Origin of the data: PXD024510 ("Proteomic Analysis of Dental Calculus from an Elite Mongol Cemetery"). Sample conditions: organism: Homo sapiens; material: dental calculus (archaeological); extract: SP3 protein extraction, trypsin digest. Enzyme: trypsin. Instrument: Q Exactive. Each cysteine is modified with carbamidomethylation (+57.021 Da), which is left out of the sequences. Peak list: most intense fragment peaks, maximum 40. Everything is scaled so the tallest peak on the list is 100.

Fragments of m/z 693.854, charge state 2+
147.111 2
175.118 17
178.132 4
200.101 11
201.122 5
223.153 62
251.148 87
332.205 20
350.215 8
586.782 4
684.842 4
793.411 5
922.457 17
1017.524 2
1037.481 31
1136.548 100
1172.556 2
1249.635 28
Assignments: {"175.12": "y1", "223.15": "a2", "251.15": "b2", "332.21": "b3-H2O", "350.22": "b3", "684.84": "precursor-H2O++", "793.41": "y6", "922.46": "y7", "1037.48": "y8", "1136.55": "y9", "1249.64": "y10"}
Top hit: HLVDEVQEVYR - 0.99
Chemical formula: C61H95N17O20
Bonds covered: 6 of 10
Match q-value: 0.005
Observed mass: 1385.693 Da
Order not shown by the fragments: V6-Y10